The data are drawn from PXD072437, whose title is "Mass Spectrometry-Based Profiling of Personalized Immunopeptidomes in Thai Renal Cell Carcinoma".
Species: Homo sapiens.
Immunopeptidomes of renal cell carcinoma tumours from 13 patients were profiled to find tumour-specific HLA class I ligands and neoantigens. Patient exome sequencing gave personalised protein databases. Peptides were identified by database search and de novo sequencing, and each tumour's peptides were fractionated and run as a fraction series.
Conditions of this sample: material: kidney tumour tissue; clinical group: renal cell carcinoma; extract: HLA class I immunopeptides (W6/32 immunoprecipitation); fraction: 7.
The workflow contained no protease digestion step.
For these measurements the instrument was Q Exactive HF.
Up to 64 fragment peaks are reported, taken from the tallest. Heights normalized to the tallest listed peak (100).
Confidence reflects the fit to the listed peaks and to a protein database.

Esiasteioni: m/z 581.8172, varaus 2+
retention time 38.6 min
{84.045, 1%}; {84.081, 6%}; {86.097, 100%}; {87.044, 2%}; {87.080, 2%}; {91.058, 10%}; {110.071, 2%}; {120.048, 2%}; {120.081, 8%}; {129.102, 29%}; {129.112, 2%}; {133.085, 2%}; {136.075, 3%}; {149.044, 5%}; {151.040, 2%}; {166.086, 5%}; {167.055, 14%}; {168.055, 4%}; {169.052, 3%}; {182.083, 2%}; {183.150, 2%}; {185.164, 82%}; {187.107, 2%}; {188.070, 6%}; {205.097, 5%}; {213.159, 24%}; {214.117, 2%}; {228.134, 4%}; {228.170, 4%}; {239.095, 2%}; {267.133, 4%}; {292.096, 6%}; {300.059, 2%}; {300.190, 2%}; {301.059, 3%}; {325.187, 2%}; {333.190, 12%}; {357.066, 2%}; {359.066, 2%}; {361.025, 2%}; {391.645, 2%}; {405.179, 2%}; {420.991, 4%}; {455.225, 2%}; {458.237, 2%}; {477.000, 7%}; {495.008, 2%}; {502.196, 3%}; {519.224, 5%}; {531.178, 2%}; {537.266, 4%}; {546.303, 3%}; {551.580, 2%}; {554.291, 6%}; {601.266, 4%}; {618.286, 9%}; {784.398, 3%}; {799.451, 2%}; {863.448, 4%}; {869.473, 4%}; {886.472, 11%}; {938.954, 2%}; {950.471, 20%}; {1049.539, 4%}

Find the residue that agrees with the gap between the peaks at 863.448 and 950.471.
A gap of 87.023 fits serine (S), residue mass 87.032.

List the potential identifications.
IVSGM(+15.99)LNVKW
Estimated confidence: 99%

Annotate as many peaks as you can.
84.081: imm(K-NH3)
86.097: imm(L/I)
185.164: a2
187.107: int(VS)
205.097: y1
213.159: b2
214.117: int(NV)
228.134: int(LN)
228.170: int(VK)
292.096: int(SGM(+15.99))
300.190: b3
333.190: y2
405.179: int(SGM(+15.99)L)
546.303: y4
863.448: y7
886.472: y8-CH4SO
950.471: y8
1049.539: y9

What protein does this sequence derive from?
Translocon-associated protein subunit beta (SSR2, P43308), residues 71 to 80.

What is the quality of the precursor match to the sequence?
The expected m/z is 581.8181, making the error -1.5 ppm.

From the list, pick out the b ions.
b2 and b3.